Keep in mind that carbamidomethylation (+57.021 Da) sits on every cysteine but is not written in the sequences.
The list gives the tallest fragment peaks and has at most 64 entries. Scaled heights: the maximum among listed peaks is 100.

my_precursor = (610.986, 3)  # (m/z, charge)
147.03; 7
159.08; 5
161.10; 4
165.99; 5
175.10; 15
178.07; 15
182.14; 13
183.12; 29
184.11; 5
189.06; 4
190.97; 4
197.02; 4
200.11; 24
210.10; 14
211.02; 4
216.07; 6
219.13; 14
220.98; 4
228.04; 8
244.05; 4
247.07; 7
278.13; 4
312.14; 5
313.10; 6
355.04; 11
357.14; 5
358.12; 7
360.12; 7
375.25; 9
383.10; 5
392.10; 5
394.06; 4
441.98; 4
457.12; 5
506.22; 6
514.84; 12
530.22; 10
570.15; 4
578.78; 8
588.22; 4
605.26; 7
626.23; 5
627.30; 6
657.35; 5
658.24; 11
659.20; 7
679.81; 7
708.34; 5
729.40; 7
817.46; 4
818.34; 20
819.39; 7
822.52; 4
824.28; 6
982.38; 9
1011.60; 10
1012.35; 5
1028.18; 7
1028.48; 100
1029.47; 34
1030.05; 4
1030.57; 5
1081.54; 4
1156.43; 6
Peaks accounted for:
m/z 175.10: y1+
m/z 312.14: y2+
m/z 383.10: y3+
m/z 530.22: y4+
m/z 818.34: y6+
m/z 1028.48: y8+
m/z 514.84: y8++
m/z 228.04: b2+
m/z 375.25: b3+
m/z 588.22: b5+
m/z 210.10: b2-H2O+
m/z 357.14: b3-H2O+
m/z 358.12: b3-NH3+
m/z 657.35: b6-H2O+
m/z 200.11: a2+
m/z 658.24: y5+ or b6-NH3+
m/z 819.39: y6+ iso1
m/z 1029.47: y8+ iso1
Likeliest peptide: QVFVNSKPICQFAHR
Confidence in the match: near certain, 99%
Other possibilities: none found
PTMs: only the fixed ones
Monoisotopic mass: 1829.9359 Da
Intensity explained: 49%
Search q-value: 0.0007
Measured neutral mass: 1829.936 Da
Peptide ends: one end was not made by the enzyme

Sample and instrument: Protease: trypsin. Precursors were fragmented using HCD. Fragment m/z values are accurate only to about 0.5.